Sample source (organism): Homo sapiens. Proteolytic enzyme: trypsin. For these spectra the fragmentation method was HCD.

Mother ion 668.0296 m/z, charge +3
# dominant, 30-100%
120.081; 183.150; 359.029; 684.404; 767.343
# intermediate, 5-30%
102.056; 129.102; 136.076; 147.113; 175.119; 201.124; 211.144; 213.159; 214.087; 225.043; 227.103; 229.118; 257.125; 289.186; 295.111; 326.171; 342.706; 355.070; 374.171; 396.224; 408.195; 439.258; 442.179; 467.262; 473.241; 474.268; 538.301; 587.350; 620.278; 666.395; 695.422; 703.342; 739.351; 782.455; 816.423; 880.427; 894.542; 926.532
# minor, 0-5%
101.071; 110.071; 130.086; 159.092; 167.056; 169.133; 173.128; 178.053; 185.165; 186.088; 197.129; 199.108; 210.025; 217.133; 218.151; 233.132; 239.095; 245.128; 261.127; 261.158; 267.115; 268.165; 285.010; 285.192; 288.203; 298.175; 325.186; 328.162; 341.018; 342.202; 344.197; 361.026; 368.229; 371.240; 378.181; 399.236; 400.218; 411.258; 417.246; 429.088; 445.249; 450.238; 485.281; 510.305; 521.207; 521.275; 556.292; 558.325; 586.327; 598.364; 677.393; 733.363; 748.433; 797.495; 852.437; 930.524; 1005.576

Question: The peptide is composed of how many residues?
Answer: The peptide has 18 residues.

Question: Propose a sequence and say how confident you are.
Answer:
1. FM(ox)FPEVIVEPIPIGQAAK (prob. 99%)

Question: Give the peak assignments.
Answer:
147.11 → y1
218.15 → y2
289.19 → y3
417.25 → y4
474.27 → y5
587.35 → y6
684.40 → y7
342.71 → y7 2+
797.50 → y8
894.54 → y9
295.11 → b2
442.18 → b3
767.34 → b6
880.43 → b7
129.10 → y1-H2O
130.09 → y1-NH3
201.12 → y2-NH3
399.24 → y4-H2O
400.22 → y4-NH3
439.26 → y9-NH3 2+
1005.58 → y10-H2O
378.18 → b3-CH4SO
703.34 → b6-CH4SO
267.12 → a2
739.35 → a6
852.44 → a7
183.15 → int(PI-CO)
185.17 → int(VI-CO)
186.09 → int(GQ)
199.11 → int(PE-CO)
211.14 → int(PI)
213.16 → int(VI)
217.13 → int(FP-CO)
227.10 → int(PE)
229.12 → int(EV)
245.13 → int(FP)
257.13 → int(GQA)
268.17 → int(PIG)
326.17 → int(PEV)
328.16 → int(GQAA)
342.20 → int(EVI)
374.17 → int(FPE)
396.22 → int(PIGQ)
467.26 → int(PIGQA)
473.24 → int(FPEV)
521.21 → int(M(ox)FPE)
538.30 → int(PIGQAA)
101.07 → imm(Q)
102.06 → imm(E)
120.08 → imm(F)